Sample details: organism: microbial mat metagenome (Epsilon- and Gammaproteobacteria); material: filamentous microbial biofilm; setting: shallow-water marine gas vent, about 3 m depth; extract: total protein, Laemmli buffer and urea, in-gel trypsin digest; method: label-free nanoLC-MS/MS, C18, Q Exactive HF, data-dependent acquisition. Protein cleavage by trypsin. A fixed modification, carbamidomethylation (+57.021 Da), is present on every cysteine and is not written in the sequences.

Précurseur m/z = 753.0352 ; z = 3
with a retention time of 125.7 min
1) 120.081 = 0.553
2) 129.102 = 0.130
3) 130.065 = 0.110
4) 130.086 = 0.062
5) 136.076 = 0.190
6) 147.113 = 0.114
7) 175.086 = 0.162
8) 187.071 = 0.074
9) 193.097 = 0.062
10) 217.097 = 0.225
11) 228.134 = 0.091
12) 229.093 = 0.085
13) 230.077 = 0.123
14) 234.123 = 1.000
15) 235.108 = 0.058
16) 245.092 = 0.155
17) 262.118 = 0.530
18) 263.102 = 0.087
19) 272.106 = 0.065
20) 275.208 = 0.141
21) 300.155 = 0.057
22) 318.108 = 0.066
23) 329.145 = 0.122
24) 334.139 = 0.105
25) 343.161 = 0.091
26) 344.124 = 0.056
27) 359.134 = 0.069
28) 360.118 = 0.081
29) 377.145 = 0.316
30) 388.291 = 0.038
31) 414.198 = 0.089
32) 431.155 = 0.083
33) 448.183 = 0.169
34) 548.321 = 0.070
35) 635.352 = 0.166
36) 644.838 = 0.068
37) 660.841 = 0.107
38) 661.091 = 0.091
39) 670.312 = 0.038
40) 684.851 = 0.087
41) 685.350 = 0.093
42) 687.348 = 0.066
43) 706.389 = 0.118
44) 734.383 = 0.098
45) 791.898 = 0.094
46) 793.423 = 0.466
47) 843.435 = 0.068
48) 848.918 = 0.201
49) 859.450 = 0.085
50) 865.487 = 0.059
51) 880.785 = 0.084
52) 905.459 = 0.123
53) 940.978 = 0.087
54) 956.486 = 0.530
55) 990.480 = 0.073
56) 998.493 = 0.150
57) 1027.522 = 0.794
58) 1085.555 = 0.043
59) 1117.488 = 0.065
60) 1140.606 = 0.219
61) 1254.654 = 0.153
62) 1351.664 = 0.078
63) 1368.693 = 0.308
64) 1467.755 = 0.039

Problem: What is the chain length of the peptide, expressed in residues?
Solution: Residue count: 20.

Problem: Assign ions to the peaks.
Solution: y1+ 147.113, y2+ 275.208, y3+ 388.291, y4+ 548.321, y5+ 635.352, y6+ 706.389, y7+ 793.423, y8+ 956.486, y9+ 1027.522, y10+ 1140.606, y11+ 1254.654, y12+ 1368.693, y12++ 684.851, y13+ 1467.755, y13++ 734.383, y14++ 791.898, y15++ 848.918, y16++ 905.459, y17++ 940.978, y18++ 998.493, b2+ 262.118, b3+ 377.145, b4+ 448.183, b10+ 1117.488, y1-H2O+ 129.102, y1-NH3+ 130.086, y12-NH3+ 1351.664, b2-NH3+ 245.092, b3-H2O+ 359.134, b3-NH3+ 360.118, b4-NH3+ 431.155, a2+ 234.123, DA internal 187.071, LN internal 228.134, NN internal 229.093, ND internal 230.077, AY internal 235.108, FD internal 263.102, DAL internal 300.155, NDV internal 329.145, FDA internal 334.139, LND internal 343.161, DALN internal 414.198, immonium F 120.081, immonium Y 136.076, y12++ isotope 685.350

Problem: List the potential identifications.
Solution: NFDALNDVNNLAYSASCIKK (0.99)

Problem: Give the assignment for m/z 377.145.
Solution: m/z 377.145 is assigned as b3+, that is, the first 3 residues (NFD), charge 1+.

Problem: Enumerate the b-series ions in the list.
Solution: b2, b3, b4 and b10.